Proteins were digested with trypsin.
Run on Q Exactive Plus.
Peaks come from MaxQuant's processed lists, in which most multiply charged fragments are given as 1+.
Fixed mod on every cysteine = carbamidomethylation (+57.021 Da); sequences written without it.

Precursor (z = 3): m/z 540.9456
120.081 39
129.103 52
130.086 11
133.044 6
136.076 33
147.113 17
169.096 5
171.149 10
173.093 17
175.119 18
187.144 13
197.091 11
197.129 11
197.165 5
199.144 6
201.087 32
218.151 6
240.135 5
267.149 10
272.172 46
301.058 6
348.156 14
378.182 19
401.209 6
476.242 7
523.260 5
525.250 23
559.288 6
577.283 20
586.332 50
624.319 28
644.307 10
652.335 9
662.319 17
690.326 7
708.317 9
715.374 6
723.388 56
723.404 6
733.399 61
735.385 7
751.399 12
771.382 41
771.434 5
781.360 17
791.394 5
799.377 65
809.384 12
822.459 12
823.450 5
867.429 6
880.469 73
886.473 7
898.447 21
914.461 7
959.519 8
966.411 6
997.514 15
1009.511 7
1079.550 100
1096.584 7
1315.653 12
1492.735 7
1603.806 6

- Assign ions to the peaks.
  147.11  y(1) +K
218.15  y(2) +A
378.18  y(3) +C
525.25  y(4) +F
624.32  y(5) +V
723.39  y(6) +V
822.46  y(7) +V
959.52  y(8) +H
690.33  y(12)^2+
1492.74  y(13) +I
662.32  b(6)
799.38  b(7) +H
898.45  b(8) +V
997.51  b(9) +V
1096.58  b(10) +V
129.10  y(1)-H2O
130.09  y(1)-NH3
1315.65  y(12)-CH4SO
644.31  b(6)-H2O
735.39  b(7)-CH4SO
781.36  b(7)-H2O
1079.55  b(10)-NH3
771.38  a(7)
171.15  int. VV-CO
199.14  int. VV
120.08  immonium F
133.04  immonium C(cam)

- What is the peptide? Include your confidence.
  KIM[Oxidation]DASHVVVFCAK, high, 90%; KM[Oxidation]LDASHVVVFCAK, very low, 5%
Another sequence also explains some of the peaks.

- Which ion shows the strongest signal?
  m/z 1079.550 = b(10)-NH3; the first 10 residues (KIMDASHVVV), charge 1+ after loss of ammonia.

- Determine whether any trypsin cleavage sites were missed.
  Missed cleavage count: 1; located after K1.

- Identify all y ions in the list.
  y1, y2, y3, y4, y5, y6, y7, y8, y12 and y13.

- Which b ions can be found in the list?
  b6, b7, b8, b9 and b10.